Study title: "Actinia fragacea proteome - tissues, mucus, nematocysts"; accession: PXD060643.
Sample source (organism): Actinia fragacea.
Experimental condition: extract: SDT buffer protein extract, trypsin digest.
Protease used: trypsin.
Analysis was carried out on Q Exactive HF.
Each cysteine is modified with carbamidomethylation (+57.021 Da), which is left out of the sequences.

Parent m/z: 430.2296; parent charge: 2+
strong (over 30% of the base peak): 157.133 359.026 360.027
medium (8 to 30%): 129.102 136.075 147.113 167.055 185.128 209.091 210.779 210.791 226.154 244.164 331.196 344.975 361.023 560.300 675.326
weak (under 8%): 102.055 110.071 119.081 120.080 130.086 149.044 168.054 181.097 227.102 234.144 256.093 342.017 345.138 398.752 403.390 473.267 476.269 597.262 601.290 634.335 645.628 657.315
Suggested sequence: ALDSAASPK (confidence 99%)
Mods: none | Elemental formula: C36H62N10O14 | Theoretical neutral mass: 858.4447 Da | Mass error: -0.1 ppm | From protein: Protocadherin-like protein (LOC116305383, A0A6P8IZC5) | Position in protein: 954-962 | Precursor neutral mass: 858.445 Da | Order not shown by the fragments: A1-L2
Marked peaks: y1-H2O+ 129.102, y1-NH3+ 130.086, y1+ 147.113, a2+ 157.133, b2+ 185.128, y2-H2O+ 226.154, y2+ 244.164, y3+ 331.196, DSAA internal 345.138, y5+ 473.267, y6+ 560.300, y7-H2O+ 657.315, y7+ 675.326